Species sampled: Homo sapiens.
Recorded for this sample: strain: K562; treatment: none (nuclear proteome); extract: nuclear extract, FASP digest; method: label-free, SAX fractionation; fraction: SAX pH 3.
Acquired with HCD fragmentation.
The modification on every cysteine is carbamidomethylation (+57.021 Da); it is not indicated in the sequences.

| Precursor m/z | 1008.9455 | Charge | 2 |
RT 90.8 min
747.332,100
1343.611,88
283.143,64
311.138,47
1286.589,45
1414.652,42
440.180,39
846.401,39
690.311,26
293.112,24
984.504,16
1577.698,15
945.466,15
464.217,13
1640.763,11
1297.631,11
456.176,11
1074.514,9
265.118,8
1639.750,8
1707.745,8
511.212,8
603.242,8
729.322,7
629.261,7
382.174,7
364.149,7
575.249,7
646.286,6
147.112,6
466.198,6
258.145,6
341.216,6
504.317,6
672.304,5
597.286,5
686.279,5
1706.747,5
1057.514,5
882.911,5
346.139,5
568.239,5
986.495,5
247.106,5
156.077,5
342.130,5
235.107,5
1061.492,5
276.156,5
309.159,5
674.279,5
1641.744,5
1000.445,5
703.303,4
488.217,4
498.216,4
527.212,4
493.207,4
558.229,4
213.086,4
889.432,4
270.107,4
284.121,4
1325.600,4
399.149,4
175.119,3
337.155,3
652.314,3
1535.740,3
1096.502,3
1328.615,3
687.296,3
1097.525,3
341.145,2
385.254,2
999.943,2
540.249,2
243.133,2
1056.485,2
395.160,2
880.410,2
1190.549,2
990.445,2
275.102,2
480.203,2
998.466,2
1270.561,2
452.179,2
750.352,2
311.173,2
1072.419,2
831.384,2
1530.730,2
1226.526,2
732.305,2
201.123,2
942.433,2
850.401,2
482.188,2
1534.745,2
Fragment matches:
ion	m/z
y7	747.332
y13	1343.611
a2	283.143
b2	311.138
y12	1286.589
y14	1414.652
b3	440.180
y8	846.401
y6	690.311
int. YE	293.112
y15	1577.698
y9	945.466
y4	464.217
int. YEY	456.176
y10	1074.514
int. YE-28	265.118
y16 13C	1707.745
b4	603.242
y7-18	729.322
int. EYA	364.149
y5-18	575.249
a5	646.286
y1	147.112
y2-18	258.145
y13^2	672.304
int. PDEVVG	597.286
y16	1706.747
int. EYA-18	346.139
int. PDE	342.130
int. YA	235.107
y2	276.156
b5	674.279
p-18^2 13C	1000.445
int. YEYA	527.212
int. PD	213.086
int. GPD	270.107
int. GPE	284.121
y13-18	1325.600
int. GPDE	399.149
int. AGPD	341.145
p-18^2	999.943
int. YE-18	275.102
b11	1270.561
b9	1072.419
Peptide call: FYEYAGPDEVVGPEGMEK - almost certain, 99%
PTMs: none
Formula: C91H129N19O31S
Calculated mass: 2015.8823 Da
Precursor mass error: -2.9 ppm
From protein: DCN1-like protein 5 (DCUN1D5, Q9BTE7)
Protein's organism: Homo sapiens
Measured neutral mass: 2015.876 Da